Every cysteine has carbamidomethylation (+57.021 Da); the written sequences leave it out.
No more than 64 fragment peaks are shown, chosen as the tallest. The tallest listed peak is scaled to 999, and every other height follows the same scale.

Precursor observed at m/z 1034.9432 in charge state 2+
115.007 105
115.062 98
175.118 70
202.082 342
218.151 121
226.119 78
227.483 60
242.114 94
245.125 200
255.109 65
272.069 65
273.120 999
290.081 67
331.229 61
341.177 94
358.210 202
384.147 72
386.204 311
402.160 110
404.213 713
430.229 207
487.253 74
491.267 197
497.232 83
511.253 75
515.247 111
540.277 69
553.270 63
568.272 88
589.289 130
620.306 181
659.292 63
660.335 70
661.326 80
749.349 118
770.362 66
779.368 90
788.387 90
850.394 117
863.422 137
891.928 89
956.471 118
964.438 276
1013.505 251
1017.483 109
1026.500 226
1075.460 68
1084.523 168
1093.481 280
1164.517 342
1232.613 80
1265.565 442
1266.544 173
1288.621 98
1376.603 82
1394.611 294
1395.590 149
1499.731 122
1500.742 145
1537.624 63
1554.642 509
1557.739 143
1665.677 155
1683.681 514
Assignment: SGGAIECETAENTEECIAK
P(correct): 99%
Mods: only the fixed ones | Precursor mass error: -0.3 ppm | Intensity explained: 58% | Cleavages seen: 15 of 18 | Protein: Serotransferrin (TF, Q29443) | Location: 384-402 | Precursor neutral mass: 2067.872 Da | Peptide ends: one end was not made by the enzyme | Residues whose order the peaks leave open: S1-G3, A18-K19
Interpreted peaks:
202.082,b3
218.151,y2
245.125,a4
255.109,b4-H2O
272.069,int(EC-H2O)
273.120,b4
290.081,int(EC)
331.229,y3
358.210,a5
386.204,b5
487.253,a6
491.267,y4
497.232,b6-H2O
515.247,b6
620.306,y5
749.349,y6
850.394,y7
964.438,y8
1075.460,y9-H2O
1093.481,y9
1164.517,y10
1265.565,y11
1376.603,y12-H2O
1394.611,y12
1537.624,y13-NH3
1554.642,y13
1665.677,y14-H2O
1683.681,y14

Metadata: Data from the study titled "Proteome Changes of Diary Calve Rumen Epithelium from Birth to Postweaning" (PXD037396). Taxonomy: Bos taurus. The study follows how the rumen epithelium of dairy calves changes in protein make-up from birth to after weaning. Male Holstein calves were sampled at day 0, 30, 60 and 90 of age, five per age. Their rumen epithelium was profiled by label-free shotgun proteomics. Sample details: strain: Holstein; material: rumen epithelium. For digestion, trypsin was used. Instrument and fragmentation method: Q Exactive HF, HCD.